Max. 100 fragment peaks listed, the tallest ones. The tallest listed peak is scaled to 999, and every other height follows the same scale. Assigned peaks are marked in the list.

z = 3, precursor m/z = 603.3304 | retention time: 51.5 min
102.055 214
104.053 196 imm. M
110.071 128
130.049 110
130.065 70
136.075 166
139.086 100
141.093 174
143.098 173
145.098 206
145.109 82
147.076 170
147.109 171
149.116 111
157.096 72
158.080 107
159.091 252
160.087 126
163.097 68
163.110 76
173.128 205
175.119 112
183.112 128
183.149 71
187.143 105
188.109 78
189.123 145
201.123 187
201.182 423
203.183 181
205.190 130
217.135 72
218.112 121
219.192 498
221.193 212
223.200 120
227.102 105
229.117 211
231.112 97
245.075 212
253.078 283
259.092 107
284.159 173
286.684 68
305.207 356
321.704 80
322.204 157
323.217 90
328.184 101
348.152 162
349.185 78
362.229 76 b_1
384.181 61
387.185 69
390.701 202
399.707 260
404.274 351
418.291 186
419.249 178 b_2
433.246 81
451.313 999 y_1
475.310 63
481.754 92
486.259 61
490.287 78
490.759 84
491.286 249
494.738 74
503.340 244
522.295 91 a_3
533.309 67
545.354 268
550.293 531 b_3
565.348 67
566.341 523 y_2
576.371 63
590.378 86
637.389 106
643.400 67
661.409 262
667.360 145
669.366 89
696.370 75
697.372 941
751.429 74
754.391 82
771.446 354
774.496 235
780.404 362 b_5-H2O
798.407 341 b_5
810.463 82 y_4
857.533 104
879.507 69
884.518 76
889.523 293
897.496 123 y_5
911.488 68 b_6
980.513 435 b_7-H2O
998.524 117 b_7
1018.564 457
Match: (+304.21)-GGMFTLSIMDK(+304.21)
Certainty: confident
Alternatives: none found
Modifications: an iTRAQ 8-plex tag on the N-terminus and an iTRAQ 8-plex tag on K11
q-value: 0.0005
Neutral mass: 1806.969 Da

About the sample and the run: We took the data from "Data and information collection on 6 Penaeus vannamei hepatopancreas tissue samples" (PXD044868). The biological source of the sample is Penaeus vannamei. Experimental condition: material: hepatopancreas; treatment: white spot syndrome virus infection; time: 12 h post infection. The protease used was trypsin. Note that the instrument was Q Exactive HF.